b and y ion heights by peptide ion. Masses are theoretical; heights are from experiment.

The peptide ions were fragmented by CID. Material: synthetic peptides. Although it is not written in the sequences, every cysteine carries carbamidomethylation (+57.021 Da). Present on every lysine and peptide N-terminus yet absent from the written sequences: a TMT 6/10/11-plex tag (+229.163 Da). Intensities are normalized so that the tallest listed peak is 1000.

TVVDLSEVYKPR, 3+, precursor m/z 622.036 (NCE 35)
272.172 ... 80 "y2" / 315.218 ... 10 "y3(2+)" / 331.218 ... 70 "b1" / 396.750 ... 70 "y4(2+)" / 430.286 ... 90 "b2" / 446.284 ... 710 "y5(2+)"
510.806 ... 40 "y6(2+)" / 529.355 ... 80 "b3" / 554.322 ... 80 "y7(2+)" / 610.864 ... 1000 "y8(2+)" / 629.430 ... 50 "y3" / 644.382 ... 910 "b4"
668.377 ... 60 "y9(2+)" / 717.911 ... 120 "y10(2+)" / 757.466 ... 100 "b5" / 767.446 ... 100 "y11(2+)" / 792.493 ... 140 "y4" / 796.969 ... 420 "b10(2+)"
844.498 ... 90 "b6" / 845.495 ... 140 "b11(2+)" / 891.561 ... 50 "y5" / 973.540 ... 200 "b7" / 1020.604 ... 30 "y6" / 1072.609 ... 30 "b8"
1107.636 ... 30 "y7" / 1335.747 ... 10 "y9"

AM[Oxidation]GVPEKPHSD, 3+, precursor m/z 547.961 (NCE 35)
221.077 ... 10 "y2" / 301.207 ... 10 "b1" / 358.136 ... 30 "y3" / 406.727 ... 70 "y5(2+)" / 448.243 ... 20 "b2" / 455.188 ... 250 "y4"
471.248 ... 10 "y6(2+)" / 505.264 ... 60 "b3" / 519.775 ... 300 "y7(2+)" / 594.347 ... 1000 "b7(2+)" / 604.333 ... 180 "b4" / 642.873 ... 30 "b8(2+)"
711.402 ... 60 "b9(2+)" / 812.446 ... 10 "y5" / 830.428 ... 50 "b6" / 1038.542 ... 40 "y7"

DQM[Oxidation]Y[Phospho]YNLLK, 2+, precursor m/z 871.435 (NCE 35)
345.197 ... 730 "b1" / 358.747 ... 30 "y4(2+)" / 376.276 ... 1000 "y1" / 473.256 ... 340 "b2" / 489.360 ... 490 "y2" / 602.444 ... 200 "y3"
620.291 ... 50 "b3" / 635.311 ... 20 "y7(2+)" / 699.341 ... 80 "y8(2+)" / 716.487 ... 220 "y4" / 863.321 ... 360 "b4" / 879.550 ... 130 "y5"
1026.384 ... 140 "b5" / 1122.580 ... 140 "y6" / 1140.427 ... 220 "b6" / 1253.511 ... 320 "b7" / 1269.615 ... 200 "y7" / 1366.595 ... 700 "b8"
1397.674 ... 30 "y8"

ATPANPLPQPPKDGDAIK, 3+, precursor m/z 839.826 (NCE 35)
301.207 ... 50 "b1" / 376.276 ... 120 "y1" / 402.255 ... 200 "b2" / 489.360 ... 20 "y2" / 560.397 ... 450 "y3" / 570.345 ... 100 "b4"
602.869 ... 20 "y7(2+)" / 651.395 ... 30 "y8(2+)" / 675.424 ... 40 "y4" / 684.388 ... 600 "b5" / 699.922 ... 1000 "y9(2+)" / 732.445 ... 310 "y5"
763.951 ... 20 "y10(2+)" / 781.441 ... 330 "b6" / 812.477 ... 570 "y11(2+)" / 847.472 ... 30 "y6" / 869.019 ... 40 "y12(2+)" / 893.517 ... 400 "b13(2+)"
894.525 ... 580 "b7" / 917.546 ... 360 "y13(2+)" / 922.028 ... 40 "b14(2+)" / 974.567 ... 80 "y14(2+)" / 979.541 ... 490 "b15(2+)" / 1010.086 ... 30 "y15(2+)"
1015.060 ... 50 "b16(2+)" / 1058.612 ... 360 "y16(2+)" / 1071.602 ... 70 "b17(2+)" / 1109.136 ... 100 "y17(2+)" / 1119.636 ... 290 "b9" / 1204.730 ... 20 "y7"
1216.689 ... 10 "b10" / 1301.783 ... 90 "y8" / 1398.836 ... 240 "y9" / 1623.947 ... 180 "y11"